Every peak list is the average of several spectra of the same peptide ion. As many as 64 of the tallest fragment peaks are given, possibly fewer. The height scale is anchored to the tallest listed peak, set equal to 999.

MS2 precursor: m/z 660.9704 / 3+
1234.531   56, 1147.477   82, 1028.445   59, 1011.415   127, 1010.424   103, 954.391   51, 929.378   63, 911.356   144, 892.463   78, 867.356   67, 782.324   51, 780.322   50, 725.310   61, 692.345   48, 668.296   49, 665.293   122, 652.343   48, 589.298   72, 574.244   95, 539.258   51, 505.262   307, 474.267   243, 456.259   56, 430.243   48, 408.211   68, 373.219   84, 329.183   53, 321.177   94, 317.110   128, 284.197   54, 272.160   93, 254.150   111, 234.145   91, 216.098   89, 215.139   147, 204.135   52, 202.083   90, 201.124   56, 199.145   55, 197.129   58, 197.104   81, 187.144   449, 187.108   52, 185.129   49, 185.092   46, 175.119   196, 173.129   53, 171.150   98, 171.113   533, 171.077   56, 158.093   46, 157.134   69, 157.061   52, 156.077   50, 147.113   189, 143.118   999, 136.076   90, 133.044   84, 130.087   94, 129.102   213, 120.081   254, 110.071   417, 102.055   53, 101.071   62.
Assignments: y1 +K = 147.113; y2 +S = 234.145; y3 +S = 321.177; y4 +S = 408.211; y5 +P = 505.262; y6 +C[+57.0215] = 665.293; y7 +D = 780.322; y8 +S = 867.356; y9 +S = 954.391; y10 +G = 1011.415; b2 +VA = 171.113; b3 +L = 284.197; y1-H2O = 129.102; y1-NH3 = 130.087; a2 = 143.118; internal-AL-CO = 157.134; internal-LS-CO = 173.129; internal-PS = 185.092; internal-AL = 185.129; internal-LS = 201.124; imm. H = 110.071; imm. F = 120.081; imm. C(cam) = 133.044
Candidate: VALLSHSN[+0.9840]FGSSDC[+57.0215]PSSSK 0.99
Mods: deamidation on N8 and carbamidomethylation on C14
Theoretical neutral mass: 1979.8895 Da
From protein: NADP-dependent malic enzyme (maeB, P76558)
Position in protein: 629-647
Organism: Escherichia coli
Order not fixed by the main ion series: V1-A2, L4-F9

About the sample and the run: The analysed material came from Escherichia coli. Fragmentation | HCD.